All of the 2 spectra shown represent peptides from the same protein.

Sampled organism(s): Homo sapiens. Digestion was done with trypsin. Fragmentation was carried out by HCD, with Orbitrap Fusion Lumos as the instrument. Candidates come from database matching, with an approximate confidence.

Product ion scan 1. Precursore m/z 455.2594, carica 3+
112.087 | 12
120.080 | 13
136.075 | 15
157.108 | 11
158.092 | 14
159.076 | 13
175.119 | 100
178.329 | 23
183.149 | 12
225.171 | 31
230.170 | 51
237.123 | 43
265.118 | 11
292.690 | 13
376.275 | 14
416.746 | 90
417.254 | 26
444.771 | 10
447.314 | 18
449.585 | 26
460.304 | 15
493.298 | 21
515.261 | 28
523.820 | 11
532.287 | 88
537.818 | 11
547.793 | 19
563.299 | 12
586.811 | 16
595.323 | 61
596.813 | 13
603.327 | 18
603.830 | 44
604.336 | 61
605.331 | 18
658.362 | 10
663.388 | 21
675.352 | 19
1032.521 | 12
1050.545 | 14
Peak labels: y1 +R (175.119) | y5^2 (416.746) | y7^2 +FD (547.793) | y8^2 +L (604.336) | b4 (532.287) | b5 +A (603.327) | b7^2 +NK(tmt) (537.818) | b8^2 +D (595.323) | y1-H2O (157.108) | y1-NH3 (158.092) | b4-NH3 (515.261) | b8-NH3^2 (586.811) | p-NH3^3 (449.585) | immonium R-NH3 (112.087) | immonium F (120.080) | intact tag (230.170)
Leading candidate: RLFDANK(tmt)DR, probability 0.99

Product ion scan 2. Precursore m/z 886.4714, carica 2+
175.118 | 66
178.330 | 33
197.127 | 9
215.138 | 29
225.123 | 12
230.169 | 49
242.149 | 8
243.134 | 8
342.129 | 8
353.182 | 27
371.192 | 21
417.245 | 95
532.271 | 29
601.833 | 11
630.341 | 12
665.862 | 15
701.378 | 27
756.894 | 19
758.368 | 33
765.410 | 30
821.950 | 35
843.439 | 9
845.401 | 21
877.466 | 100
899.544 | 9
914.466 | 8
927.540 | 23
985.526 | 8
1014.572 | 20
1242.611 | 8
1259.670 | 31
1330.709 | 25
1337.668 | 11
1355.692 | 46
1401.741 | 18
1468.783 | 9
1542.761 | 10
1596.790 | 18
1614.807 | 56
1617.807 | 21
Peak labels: y1 +R (175.118) | y3 +LE (417.245) | y4 +D (532.271) | y6 +PE (758.368) | y7 +S (845.401) | y8^2 +K(tmt) (601.833) | y9 +G (1259.670) | y9^2 (630.341) | y10 +A (1330.709) | y10^2 (665.862) | y11 +A (1401.741) | y11^2 (701.378) | y12^2 +Q (765.410) | y13^2 +L (821.950) | b2 +EL (243.134) | b3 +Q (371.192) | b7 (927.540) | b8 +S (1014.572) | b11 +PED (1355.692) | b12 +L (1468.783) | y12-NH3^2 (756.894) | b2-H2O (225.123) | b3-H2O (353.182) | b11-H2O (1337.668) | a2 (215.138) | a7 (899.544) | p-H2O^2 (877.466) | int LQ (242.149) | int PED (342.129) | intact tag (230.169)
Leading candidate: ELQAAGK(tmt)SPEDLER, probability 0.99

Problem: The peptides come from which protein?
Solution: Glucose-6-phosphate isomerase (GPI, P06744).

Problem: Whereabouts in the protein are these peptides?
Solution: RLFDANKDR (28-36), ELQAAGKSPEDLER (448-461).

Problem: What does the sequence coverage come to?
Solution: 4% (23 of 558 residues).